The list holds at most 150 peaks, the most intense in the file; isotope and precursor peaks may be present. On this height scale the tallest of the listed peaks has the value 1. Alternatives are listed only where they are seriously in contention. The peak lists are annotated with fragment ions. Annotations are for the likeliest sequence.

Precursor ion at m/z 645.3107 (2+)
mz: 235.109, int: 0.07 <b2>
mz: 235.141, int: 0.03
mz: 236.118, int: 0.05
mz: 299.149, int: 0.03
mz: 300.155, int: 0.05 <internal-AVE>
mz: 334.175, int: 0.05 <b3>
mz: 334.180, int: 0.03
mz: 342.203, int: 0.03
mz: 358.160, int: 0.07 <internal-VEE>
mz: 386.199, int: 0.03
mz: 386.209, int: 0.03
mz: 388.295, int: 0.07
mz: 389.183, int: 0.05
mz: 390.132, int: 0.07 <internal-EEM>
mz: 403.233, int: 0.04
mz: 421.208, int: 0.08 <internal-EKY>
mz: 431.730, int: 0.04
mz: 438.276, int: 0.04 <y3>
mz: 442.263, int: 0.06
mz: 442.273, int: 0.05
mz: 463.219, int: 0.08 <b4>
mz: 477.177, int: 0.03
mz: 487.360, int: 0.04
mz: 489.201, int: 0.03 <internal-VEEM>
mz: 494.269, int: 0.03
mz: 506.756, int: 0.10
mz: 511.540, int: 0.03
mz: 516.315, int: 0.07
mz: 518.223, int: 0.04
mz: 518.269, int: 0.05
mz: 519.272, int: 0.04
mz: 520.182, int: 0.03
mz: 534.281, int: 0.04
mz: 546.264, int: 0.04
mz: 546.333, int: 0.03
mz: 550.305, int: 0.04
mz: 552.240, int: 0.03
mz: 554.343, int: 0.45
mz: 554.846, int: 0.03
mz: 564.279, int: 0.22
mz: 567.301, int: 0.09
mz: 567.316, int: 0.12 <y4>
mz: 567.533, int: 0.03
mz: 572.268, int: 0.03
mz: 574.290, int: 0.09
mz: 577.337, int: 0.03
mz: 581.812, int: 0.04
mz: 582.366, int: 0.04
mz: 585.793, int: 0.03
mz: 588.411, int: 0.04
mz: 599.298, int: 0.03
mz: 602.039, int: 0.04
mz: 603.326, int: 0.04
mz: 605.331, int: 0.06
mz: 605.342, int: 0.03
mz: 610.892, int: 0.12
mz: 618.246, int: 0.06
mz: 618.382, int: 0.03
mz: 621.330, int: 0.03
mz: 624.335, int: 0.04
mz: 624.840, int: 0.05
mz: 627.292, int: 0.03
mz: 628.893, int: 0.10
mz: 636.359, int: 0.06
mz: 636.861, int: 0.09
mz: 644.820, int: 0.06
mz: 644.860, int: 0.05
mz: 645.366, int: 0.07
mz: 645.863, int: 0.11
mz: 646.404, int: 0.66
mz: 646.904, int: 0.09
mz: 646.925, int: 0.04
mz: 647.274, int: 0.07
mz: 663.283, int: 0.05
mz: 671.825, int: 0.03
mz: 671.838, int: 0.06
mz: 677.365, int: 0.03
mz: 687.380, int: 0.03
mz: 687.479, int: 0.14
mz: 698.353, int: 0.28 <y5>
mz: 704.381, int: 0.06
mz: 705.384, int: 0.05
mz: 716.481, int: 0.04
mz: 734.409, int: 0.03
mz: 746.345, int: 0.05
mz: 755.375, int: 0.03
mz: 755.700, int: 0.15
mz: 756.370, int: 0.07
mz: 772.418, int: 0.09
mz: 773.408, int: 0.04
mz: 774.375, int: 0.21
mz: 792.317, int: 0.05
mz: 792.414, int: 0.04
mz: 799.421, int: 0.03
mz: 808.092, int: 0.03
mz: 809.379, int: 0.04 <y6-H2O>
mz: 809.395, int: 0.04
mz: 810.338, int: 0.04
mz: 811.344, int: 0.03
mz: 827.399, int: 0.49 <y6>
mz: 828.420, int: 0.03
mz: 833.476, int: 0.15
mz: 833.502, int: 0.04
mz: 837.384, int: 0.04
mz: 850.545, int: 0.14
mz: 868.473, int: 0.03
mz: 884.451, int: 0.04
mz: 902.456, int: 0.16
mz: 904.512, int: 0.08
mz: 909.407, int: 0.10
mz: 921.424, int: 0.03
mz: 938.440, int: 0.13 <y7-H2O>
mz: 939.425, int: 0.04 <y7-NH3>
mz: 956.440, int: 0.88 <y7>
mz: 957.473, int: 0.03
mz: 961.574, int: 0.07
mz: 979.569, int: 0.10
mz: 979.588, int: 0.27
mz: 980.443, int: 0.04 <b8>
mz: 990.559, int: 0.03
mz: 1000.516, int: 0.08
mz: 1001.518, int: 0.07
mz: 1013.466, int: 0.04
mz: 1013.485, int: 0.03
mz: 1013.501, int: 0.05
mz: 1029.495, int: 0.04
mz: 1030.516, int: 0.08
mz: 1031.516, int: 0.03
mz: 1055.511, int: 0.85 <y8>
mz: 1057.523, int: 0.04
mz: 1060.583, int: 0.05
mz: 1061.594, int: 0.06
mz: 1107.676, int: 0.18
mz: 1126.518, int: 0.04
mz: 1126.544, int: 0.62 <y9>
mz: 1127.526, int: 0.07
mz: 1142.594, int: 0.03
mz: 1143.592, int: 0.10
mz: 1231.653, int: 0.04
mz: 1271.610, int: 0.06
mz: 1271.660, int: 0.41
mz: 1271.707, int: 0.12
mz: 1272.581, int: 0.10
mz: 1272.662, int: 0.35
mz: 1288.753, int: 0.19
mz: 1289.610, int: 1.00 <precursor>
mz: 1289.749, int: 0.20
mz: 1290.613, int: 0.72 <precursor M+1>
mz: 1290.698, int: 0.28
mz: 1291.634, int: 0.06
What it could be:
1) YAVEEMEKYK (prob. 99%)
Mods: none | Formula: C58H88N12O19S | Theoretical neutral mass: 1288.6009 Da | Precursor mass error: +4.6 ppm | Backbone bonds with an ion: 8 of 9 | Source protein: LysM peptidoglycan-binding domain-containing protein (D1632_07325, A0A3M7LBL0) | Residues: 34-43 | Protein's organism: Chryseobacterium nematophagum | Measured neutral mass: 1288.607 Da

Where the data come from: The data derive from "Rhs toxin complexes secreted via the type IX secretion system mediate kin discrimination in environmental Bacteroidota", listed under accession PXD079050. The sample under study is from Chryseobacterium nematophagum. Recorded for this sample: material: culture supernatant (secreted proteins); time: overnight culture; extract: TCA precipitation. The protease used was trypsin. Source instrument: timsTOF HT.